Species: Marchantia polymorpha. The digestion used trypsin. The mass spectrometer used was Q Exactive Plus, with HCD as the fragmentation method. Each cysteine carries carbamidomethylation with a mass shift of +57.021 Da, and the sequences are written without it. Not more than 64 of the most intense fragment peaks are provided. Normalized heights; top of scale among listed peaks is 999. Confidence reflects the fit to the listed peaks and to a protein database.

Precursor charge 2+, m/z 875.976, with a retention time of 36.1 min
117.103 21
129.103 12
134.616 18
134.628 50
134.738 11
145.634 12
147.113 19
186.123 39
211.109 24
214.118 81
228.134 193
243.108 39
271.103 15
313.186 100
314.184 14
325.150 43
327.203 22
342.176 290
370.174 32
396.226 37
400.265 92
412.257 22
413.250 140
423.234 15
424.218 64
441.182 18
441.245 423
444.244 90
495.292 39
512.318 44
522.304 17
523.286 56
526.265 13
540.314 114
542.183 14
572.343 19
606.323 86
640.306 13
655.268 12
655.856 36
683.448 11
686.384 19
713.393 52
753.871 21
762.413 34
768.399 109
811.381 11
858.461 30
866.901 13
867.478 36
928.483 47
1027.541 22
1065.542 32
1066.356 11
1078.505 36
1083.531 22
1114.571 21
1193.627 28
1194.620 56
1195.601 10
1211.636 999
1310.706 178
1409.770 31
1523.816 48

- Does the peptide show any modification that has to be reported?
  No, none.

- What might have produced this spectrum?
  1) VQNVVPSVNQNKPAEK (prob. 0.99)

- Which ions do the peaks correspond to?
  129.103 is y1-H2O+, 147.113 is y1+, 186.123 is internal-NV-CO, 211.109 is b2-NH3+, 214.118 is internal-NV, 228.134 is b2+, 243.108 is internal-QN, 313.186 is internal-NVV, 314.184 is a3+, 325.150 is b3-NH3+, 342.176 is b3+, 413.250 is a4+, 423.234 is b4-H2O+, 424.218 is b4-NH3+, 441.245 is b4+, 444.244 is y4+, 512.318 is a5+, 522.304 is b5-H2O+, 523.286 is b5-NH3+, 526.265 is internal-PSVNQ, 540.314 is b5+, 572.343 is y5+, 606.323 is y11++, 640.306 is internal-PSVNQN, 655.856 is y12++, 686.384 is y6+, 762.413 is y14++, 928.483 is y8+, 1193.627 is y11-H2O+, 1194.620 is y11-NH3+, 1211.636 is y11+, 1310.706 is y12+, 1409.770 is y13+, 1523.816 is y14+

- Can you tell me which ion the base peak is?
  Assignment for m/z 1211.636: y11+, i.e. the last 11 residues (PSVNQNKPAEK), charge 1+.

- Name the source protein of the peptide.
  GRAM domain-containing protein (AXG93_392s1190, A0A176WSL9), residues 247 to 262.

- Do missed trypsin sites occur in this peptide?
  The peptide contains none.

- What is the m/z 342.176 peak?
  Ion: b3+. m/z: 342.176. Corresponds to the first 3 residues (VQN), charge 1+.